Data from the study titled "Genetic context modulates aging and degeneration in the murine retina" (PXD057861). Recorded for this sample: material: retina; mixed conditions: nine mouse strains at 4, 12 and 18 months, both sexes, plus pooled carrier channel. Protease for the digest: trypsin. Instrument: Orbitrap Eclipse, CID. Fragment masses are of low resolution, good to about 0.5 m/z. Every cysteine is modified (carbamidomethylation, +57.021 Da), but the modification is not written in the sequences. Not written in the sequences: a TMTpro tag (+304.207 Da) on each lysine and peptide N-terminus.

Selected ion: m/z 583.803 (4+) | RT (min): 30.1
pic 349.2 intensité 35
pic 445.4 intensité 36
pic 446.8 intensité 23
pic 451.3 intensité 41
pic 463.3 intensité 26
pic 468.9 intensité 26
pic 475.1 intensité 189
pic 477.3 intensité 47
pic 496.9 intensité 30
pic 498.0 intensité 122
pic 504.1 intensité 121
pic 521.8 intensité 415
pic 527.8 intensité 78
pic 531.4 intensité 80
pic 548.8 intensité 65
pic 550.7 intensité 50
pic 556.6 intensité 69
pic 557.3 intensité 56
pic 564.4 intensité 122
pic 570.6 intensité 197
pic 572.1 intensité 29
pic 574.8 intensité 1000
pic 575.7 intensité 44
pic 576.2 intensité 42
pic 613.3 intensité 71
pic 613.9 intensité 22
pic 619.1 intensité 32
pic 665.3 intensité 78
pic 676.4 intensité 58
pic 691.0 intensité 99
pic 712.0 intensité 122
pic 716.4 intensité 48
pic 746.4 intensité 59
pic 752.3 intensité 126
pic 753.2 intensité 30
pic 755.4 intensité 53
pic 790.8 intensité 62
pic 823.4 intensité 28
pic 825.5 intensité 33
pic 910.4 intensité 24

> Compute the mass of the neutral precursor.
Subtract 1.00728 from the m/z and multiply the result by 4: 2331.183 Da.

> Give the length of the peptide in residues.
Its length is 17 residues.

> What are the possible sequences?
SAPKEDDASASTSQSSR (very strong, 99%)

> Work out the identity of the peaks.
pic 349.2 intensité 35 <y3>
pic 445.4 intensité 36 <b2-H2O>
pic 446.8 intensité 23 <?>
pic 451.3 intensité 41 <?>
pic 463.3 intensité 26 <b2>
pic 468.9 intensité 26 <?>
pic 475.1 intensité 189 <?>
pic 477.3 intensité 47 <y4>
pic 496.9 intensité 30 <?>
pic 498.0 intensité 122 <?>
pic 504.1 intensité 121 <?>
pic 521.8 intensité 415 <?>
pic 527.8 intensité 78 <?>
pic 531.4 intensité 80 <?>
pic 548.8 intensité 65 <y11²⁺>
pic 550.7 intensité 50 <?>
pic 556.6 intensité 69 <?>
pic 557.3 intensité 56 <?>
pic 564.4 intensité 122 <y5>
pic 570.6 intensité 197 <?>
pic 572.1 intensité 29 <?>
pic 574.8 intensité 1000 <?>
pic 575.7 intensité 44 <?>
pic 576.2 intensité 42 <?>
pic 613.3 intensité 71 <?>
pic 613.9 intensité 22 <?>
pic 619.1 intensité 32 <?>
pic 665.3 intensité 78 <y6>
pic 676.4 intensité 58 <?>
pic 691.0 intensité 99 <?>
pic 712.0 intensité 122 <b8²⁺>
pic 716.4 intensité 48 <?>
pic 746.4 intensité 59 <?>
pic 752.3 intensité 126 <y7>
pic 753.2 intensité 30 <y7 13C>
pic 755.4 intensité 53 <b9²⁺>
pic 790.8 intensité 62 <?>
pic 823.4 intensité 28 <y8>
pic 825.5 intensité 33 <?>
pic 910.4 intensité 24 <y9>

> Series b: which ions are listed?
b2, b8 and b9.

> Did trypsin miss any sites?
Number missed: 1, directly after K4.

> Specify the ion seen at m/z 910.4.
The signal at m/z 910.4 corresponds to y9, namely the last 9 residues (SASTSQSSR), charge 1+.